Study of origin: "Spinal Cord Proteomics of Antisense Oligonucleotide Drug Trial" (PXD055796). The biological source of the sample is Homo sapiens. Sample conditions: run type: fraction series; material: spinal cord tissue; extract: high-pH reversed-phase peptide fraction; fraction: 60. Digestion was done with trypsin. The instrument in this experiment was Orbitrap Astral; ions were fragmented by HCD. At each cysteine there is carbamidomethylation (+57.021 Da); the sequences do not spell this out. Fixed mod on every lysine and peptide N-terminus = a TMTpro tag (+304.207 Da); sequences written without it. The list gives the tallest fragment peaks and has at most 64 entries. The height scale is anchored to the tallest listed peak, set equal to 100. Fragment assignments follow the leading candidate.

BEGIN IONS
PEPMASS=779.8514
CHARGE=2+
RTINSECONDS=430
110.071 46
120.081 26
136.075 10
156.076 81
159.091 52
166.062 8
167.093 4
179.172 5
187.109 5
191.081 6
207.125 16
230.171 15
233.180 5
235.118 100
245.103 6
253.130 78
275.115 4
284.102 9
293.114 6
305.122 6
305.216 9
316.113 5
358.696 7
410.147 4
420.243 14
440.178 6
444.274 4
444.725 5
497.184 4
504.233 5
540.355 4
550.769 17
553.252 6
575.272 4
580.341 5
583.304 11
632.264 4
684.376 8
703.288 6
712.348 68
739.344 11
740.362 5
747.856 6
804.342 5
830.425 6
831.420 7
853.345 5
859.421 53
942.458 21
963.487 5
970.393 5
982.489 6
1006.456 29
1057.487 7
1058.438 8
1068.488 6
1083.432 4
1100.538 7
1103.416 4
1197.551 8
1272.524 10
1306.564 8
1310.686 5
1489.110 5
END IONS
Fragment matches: y1 156.08 | y2 253.13 | y4 553.25 | b1 420.24 | b2 583.30 | b3 712.35 | b4 859.42 | b5 1006.46 | b7 1306.56 | y2-H2O 235.12 | b5-CH4SO 942.46 | a4 831.42 | precursor-CH4SO 2+ 747.86 | internal YE 293.11 | internal YEF 440.18 | immonium H 110.07 | immonium F 120.08 | immonium Y 136.08 | immonium W 159.09 | whole tag 305.22
Potential peptides:
#1 DYEFM(+15.99)WNPH | very high
Monoisotopic mass: 1557.6883 Da
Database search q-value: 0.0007
Taxon: Homo sapiens
Observed mass: 1557.688 Da
Order not shown by the fragments: W6-N7